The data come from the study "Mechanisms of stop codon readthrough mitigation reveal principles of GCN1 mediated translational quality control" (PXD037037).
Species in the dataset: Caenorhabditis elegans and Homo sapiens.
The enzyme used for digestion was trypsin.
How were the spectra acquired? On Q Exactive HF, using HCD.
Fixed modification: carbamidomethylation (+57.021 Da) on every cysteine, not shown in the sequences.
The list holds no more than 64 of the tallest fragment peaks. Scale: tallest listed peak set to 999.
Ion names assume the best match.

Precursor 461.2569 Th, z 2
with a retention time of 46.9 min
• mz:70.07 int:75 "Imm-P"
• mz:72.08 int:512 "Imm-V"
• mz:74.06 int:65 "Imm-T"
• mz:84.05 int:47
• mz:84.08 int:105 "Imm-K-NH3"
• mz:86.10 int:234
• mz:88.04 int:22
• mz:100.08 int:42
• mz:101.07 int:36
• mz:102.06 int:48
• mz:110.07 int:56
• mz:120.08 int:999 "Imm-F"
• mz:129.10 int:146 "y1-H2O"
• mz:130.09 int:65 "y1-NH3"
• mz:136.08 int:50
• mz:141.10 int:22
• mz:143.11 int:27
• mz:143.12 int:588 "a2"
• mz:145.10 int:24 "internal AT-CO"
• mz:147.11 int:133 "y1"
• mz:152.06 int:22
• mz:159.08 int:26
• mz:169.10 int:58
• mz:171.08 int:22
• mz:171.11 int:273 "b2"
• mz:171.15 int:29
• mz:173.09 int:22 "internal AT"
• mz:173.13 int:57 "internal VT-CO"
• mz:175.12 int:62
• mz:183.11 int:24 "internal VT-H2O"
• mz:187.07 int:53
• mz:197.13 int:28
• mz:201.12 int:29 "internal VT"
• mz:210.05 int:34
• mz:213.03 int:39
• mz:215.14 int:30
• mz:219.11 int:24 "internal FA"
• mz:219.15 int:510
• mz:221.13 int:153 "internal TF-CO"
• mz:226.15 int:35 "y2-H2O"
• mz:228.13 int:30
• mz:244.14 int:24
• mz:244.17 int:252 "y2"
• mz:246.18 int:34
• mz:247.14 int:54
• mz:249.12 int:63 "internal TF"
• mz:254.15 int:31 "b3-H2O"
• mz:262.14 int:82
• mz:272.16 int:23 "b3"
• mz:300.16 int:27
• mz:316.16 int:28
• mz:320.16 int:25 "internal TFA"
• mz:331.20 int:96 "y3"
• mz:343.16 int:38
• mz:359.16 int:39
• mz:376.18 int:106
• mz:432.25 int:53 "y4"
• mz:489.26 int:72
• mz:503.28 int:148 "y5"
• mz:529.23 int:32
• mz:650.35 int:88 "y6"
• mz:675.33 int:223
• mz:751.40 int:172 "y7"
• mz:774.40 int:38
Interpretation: AVTFATSPK, almost certain
Theoretical neutral mass: 920.4967 Da; Explained intensity: 65%; Cleavages seen: 7 of 8; From protein: Puromycin-sensitive aminopeptidase (pam-1, Q4TT88); Organism: Caenorhabditis elegans; Residues whose order the peaks leave open: A1-V2